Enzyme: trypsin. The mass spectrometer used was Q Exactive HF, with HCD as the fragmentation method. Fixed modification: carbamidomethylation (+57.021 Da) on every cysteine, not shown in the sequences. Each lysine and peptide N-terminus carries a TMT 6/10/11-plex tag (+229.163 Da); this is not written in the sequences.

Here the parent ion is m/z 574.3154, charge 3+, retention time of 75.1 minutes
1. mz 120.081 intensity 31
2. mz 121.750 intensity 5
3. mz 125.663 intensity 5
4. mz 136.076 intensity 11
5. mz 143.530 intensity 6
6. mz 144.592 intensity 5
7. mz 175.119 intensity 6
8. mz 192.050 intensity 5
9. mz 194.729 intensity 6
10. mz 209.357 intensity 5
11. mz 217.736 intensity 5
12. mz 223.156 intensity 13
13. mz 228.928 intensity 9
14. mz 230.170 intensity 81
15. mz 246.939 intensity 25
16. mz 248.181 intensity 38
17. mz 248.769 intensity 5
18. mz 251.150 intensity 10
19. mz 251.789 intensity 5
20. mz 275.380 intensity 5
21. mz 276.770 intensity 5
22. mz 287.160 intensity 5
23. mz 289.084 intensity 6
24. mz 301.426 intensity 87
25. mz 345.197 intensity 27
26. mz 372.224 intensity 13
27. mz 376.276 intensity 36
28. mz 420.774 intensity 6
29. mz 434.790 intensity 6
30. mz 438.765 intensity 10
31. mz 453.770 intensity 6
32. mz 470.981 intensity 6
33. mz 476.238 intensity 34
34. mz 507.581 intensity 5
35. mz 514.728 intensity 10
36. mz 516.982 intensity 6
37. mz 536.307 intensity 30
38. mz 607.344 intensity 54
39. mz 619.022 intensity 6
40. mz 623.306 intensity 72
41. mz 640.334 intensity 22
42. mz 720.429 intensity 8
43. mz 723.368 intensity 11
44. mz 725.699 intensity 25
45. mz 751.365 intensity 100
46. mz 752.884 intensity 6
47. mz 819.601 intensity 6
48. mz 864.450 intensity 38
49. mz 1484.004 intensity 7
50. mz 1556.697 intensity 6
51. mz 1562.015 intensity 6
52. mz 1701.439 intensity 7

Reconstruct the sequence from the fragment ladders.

The precursor ion (m/z 574.3154, charge 3+) has a neutral mass of 1719.924 Da.

y series, C-terminal end first, starting from the mass of water plus a proton (19.018):
y1 376.276: +357.258 = K(+229.16)
y2 536.307: +160.031 = C(+57.02)
y3 607.344: +71.037 = A
y4 720.429: +113.085 = L/I
From the last y ion up to MH+: 1000.50 = a gap that this step does not resolve

b-ion ladder, read starting at the N-terminus, from a single proton (1.007):
b1 345.197: +344.190 = D with the terminal +229.16
b2 476.238: +131.041 = M
b3 623.306: +147.068 = F
b4 751.365: +128.059 = Q
b5 864.450: +113.085 = L/I

From b 864.450, y 720.429 and the neutral mass: 137.06 = H

Peptide: DMFQLHIACK | calculated mass: 1719.921 Da. Caveat: nothing in these steps tells L from I.

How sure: confident, 99%
Fragment ions: 120.08 is Imm-F; 223.16 is int(LH-CO); 230.17 is whole tag; 251.15 is int(LH); 345.20 is b(1); 376.28 is y(1); 476.24 is b(2); 536.31 is y(2); 607.34 is y(3); 623.31 is b(3); 720.43 is y(4); 723.37 is a(4); 751.37 is b(4); 864.45 is b(5)